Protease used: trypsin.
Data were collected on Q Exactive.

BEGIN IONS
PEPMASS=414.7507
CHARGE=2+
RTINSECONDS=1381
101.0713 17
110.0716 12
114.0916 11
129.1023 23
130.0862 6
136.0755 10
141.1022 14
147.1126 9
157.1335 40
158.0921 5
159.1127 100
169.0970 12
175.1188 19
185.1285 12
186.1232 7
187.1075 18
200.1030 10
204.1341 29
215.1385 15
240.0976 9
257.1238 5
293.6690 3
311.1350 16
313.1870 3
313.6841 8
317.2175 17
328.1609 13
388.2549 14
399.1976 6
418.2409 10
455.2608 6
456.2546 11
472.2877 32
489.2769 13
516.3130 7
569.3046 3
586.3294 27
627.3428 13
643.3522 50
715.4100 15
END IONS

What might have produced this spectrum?
LAQQALGK [99%]

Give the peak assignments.
157.1335: a2, 204.1341: y2, 129.1023: y1-H2O, 187.1075: y2-NH3, 317.2175: y3, 101.0713: immonium Q, 715.4100: y7, 388.2549: y4, 627.3428: y6-NH3, 328.1609: internal AQQ, 185.1285: b2, 147.1126: y1, 186.1232: y2-H2O, 516.3130: y5, 399.1976: internal AQQA, 130.0862: y1-NH3, 313.1870: b3

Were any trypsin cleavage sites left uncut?
Zero.

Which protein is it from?
TPR repeat (Synpcc7942_0531, Q31QV6), residues 234 to 241 (other genes whose proteins hold it: 1).